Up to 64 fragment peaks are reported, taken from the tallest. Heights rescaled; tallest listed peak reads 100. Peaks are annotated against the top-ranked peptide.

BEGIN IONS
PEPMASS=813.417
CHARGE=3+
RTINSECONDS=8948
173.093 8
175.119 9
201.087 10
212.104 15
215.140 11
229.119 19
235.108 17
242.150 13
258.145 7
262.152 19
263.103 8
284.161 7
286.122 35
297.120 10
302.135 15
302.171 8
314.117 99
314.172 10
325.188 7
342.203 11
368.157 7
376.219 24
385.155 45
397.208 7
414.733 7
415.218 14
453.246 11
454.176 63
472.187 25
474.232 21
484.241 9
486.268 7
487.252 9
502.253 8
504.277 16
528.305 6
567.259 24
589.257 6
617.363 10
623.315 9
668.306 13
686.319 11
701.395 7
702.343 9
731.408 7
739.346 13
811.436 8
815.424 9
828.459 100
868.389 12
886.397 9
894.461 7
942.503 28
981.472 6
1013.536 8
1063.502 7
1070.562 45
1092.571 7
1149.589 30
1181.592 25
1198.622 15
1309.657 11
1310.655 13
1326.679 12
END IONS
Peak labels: 376.219 is y3 +TQK, 504.277 is y4 +Q, 617.363 is y5 +L, 731.408 is y6 +N, 828.459 is y7 +P, 414.733 is y7++, 942.503 is y8 +N, 1013.536 is y9 +A, 1070.562 is y10 +G, 1198.622 is y11 +Q, 1326.679 is y12 +Q, 314.117 is b3 +C[+39.9949]GL, 385.155 is b4 +A, 472.187 is b5 +S, 686.319 is b7 +LT, 886.397 is b9 +AE, 258.145 is y2-NH3, 486.268 is y4-H2O, 487.252 is y4-NH3, 811.436 is y7-NH3, 1181.592 is y11-NH3, 1309.657 is y12-NH3, 454.176 is b5-H2O, 567.259 is b6-H2O, 668.306 is b7-H2O, 739.346 is b8-H2O, 868.389 is b9-H2O, 981.472 is b10-H2O, 286.122 is a3, 173.093 is internal TA, 201.087 is internal AE, 212.104 is internal NP, 215.140 is internal LT, 242.150 is internal LQ, 284.161 is internal SLT-H2O, 302.135 is internal TAE, 302.171 is internal SLT, 314.172 is internal AEL, 325.188 is internal PNL, 415.218 is internal LTAE, 453.246 is internal PNLQ, 1310.655 is y12-NH3 isotope
Peptide call: C[+39.9949]GLASLTAELLQQGANPNLQTQK (prob. 0.70)
Observed mass: 2437.229 Da

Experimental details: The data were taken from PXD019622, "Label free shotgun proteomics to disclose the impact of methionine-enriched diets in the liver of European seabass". The specimen is from Dicentrarchus labrax. Recorded for this sample: material: liver; time: 85 days of feeding. Enzyme: trypsin. Instrument used: Q Exactive.